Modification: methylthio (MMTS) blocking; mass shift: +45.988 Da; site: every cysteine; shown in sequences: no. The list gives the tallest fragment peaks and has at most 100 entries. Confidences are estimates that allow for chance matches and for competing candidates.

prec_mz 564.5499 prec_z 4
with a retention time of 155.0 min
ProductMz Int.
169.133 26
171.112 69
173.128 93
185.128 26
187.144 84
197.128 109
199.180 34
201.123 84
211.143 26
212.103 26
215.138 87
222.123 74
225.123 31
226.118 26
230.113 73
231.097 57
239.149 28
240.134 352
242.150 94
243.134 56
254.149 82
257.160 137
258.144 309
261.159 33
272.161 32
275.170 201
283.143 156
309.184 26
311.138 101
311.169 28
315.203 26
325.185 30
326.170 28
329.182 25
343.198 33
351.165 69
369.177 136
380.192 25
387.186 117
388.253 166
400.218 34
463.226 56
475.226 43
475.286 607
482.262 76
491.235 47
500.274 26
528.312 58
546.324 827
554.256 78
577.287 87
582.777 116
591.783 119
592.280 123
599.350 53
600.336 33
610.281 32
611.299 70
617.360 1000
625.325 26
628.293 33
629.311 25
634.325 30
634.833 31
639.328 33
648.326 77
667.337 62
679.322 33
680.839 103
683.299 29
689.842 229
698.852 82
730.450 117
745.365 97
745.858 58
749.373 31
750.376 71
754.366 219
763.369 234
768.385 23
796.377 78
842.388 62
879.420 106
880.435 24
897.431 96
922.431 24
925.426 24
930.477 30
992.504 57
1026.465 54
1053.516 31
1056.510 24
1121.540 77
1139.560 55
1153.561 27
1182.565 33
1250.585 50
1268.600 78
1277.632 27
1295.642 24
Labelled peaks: {"173.13": "SI-CO internal", "185.13": "IA internal", "187.14": "LT-CO internal", "197.13": "LT-H2O internal", "201.12": "SI internal", "212.10": "AAS-H2O internal", "215.14": "LT internal", "225.12": "EL-H2O internal", "230.11": "AAS internal", "231.10": "TE internal", "240.13": "b2-H2O", "242.15": "LQ internal", "243.13": "EL internal", "254.15": "ASL-H2O internal", "257.16": "y2-H2O", "258.14": "b2", "272.16": "ASL internal", "275.17": "y2", "309.18": "y6(2+)", "311.17": "SLQ-H2O internal", "329.18": "SLQ internal", "343.20": "IAAS internal", "369.18": "b3-H2O", "380.19": "IHE internal", "387.19": "b3", "388.25": "y3", "400.22": "ASLQ internal", "475.29": "y4", "482.26": "b4-H2O", "500.27": "b4", "528.31": "y5-H2O", "546.32": "y5", "582.78": "b10-H2O(2+)", "591.78": "b10(2+)", "592.28": "b10(2+) 13C", "599.35": "y6-H2O", "600.34": "y6-NH3", "611.30": "b5-H2O", "617.36": "y6", "629.31": "b5", "648.33": "b11(2+)", "689.84": "b12-H2O(2+)", "698.85": "b12(2+)", "730.45": "y7", "754.37": "b13-H2O(2+)", "763.37": "b13(2+)", "1053.52": "b9", "1182.57": "b10", "1277.63": "b11-H2O", "1295.64": "b11"}
Peptide call: EKELESSIHELTEIAASLQK 99%
PTMs: none
Formula: C97H163N25O36
Calculated mass: 2254.1693 Da
Mass error: +0.5 ppm
Bond coverage: 14 of 19
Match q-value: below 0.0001
Protein: Transcriptional activator of sulfur metabolism MET4 (MET4, P32389)
Protein's organism: Saccharomyces cerevisiae

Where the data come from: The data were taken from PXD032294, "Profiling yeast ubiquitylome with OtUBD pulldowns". Sample origin: Saccharomyces cerevisiae. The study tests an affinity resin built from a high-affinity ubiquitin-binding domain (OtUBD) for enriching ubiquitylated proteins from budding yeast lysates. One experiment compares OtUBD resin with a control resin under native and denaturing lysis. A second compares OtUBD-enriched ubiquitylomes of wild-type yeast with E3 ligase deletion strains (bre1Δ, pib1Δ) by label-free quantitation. Sample conditions: material: whole cell lysate, affinity pulldown eluate; medium: YPD; time: mid-exponential phase. Enzyme: trypsin. Measured on Q Exactive.